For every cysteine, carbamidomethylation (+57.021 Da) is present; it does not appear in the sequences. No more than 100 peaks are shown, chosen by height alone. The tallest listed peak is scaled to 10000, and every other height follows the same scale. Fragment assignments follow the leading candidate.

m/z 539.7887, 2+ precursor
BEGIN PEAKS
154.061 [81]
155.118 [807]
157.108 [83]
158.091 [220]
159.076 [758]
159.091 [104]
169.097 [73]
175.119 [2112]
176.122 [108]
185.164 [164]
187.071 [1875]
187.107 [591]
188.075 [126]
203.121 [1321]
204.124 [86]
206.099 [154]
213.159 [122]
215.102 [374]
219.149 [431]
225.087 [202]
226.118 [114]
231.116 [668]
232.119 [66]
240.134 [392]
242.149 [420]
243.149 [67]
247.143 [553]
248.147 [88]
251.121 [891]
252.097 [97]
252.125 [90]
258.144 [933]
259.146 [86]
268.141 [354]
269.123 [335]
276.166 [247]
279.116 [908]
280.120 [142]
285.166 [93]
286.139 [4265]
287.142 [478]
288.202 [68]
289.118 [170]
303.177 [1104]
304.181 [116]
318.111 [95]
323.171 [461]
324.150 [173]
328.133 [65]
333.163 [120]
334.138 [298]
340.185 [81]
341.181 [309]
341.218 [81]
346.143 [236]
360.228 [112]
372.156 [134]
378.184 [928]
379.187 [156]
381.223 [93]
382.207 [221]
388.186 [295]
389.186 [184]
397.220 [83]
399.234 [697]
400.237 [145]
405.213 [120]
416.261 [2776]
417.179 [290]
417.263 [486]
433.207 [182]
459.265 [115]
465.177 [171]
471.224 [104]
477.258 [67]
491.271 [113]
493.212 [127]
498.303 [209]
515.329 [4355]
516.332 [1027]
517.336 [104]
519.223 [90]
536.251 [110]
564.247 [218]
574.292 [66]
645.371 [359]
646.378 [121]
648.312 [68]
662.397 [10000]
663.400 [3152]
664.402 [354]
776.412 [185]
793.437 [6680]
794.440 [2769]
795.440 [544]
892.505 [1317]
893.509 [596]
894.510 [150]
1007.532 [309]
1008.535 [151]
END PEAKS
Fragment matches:
m/z 157.11: y1-H2O
m/z 158.09: y1-NH3
m/z 159.08: a2
m/z 175.12: y1
m/z 176.12: y1 isotope
m/z 185.16: int(VI-CO)
m/z 187.07: b2
m/z 187.11: int(DV-CO)
m/z 188.08: b2 isotope
m/z 203.12: int(VM-CO)
m/z 204.12: int(VM-CO) isotope
m/z 213.16: int(VI)
m/z 215.10: int(DV)
m/z 219.15: int(FV-CO)
m/z 231.12: int(VM)
m/z 232.12: int(VM) isotope
m/z 242.15: int(IQ)
m/z 247.14: int(FV)
m/z 248.15: int(FV) isotope
m/z 251.12: int(MF-CO)
m/z 252.13: int(MF-CO) isotope
m/z 258.14: a3
m/z 259.15: a3 isotope
m/z 279.12: int(MF)
m/z 280.12: int(MF) isotope
m/z 285.17: y2-H2O
m/z 286.14: b3
m/z 287.14: b3 isotope
m/z 303.18: y2
m/z 304.18: y2 isotope
m/z 341.22: int(VIQ)
m/z 346.14: int(DVM)
m/z 360.23: int(FVI)
m/z 378.18: int(VMF)
m/z 379.19: int(VMF) isotope
m/z 389.19: a4
m/z 397.22: y6^2+
m/z 399.23: y3-NH3
m/z 400.24: y3-NH3 isotope
m/z 416.26: y3
m/z 417.18: b4
m/z 417.26: y3 isotope
m/z 491.27: int(MFVI)
m/z 493.21: int(DVMF)
m/z 498.30: y4-NH3
m/z 515.33: y4
m/z 516.33: y4 isotope
m/z 517.34: y4 2nd isotope
m/z 536.25: a5
m/z 564.25: b5
m/z 645.37: y5-NH3
m/z 646.38: y5-NH3 isotope
m/z 662.40: y5
m/z 663.40: y5 isotope
m/z 664.40: y5 2nd isotope
m/z 793.44: y6
m/z 794.44: y6 isotope
m/z 795.44: y6 2nd isotope
m/z 892.51: y7
m/z 893.51: y7 isotope
m/z 894.51: y7 2nd isotope
m/z 1007.53: y8
m/z 1008.54: y8 isotope
Best match: ADVMFVIQR (99%)
Mods: none
Calculated monoisotopic mass: 1077.5641 Da
Share of listed intensity explained: 90%
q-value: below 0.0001
Source protein: Cobaltochelatase subunit CobS (SPO2853, Q5LPJ5)
Protein's organism: Ruegeria pomeroyi
Observed mass: 1077.563 Da

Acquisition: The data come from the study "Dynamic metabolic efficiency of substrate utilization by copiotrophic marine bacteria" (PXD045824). Species in the dataset: Alteromonas macleodii and Ruegeria pomeroyi DSS-3. The sample: strain: DSS-3; material: cells; medium: acetate. Proteins were digested with trypsin. Data acquired on Orbitrap Fusion.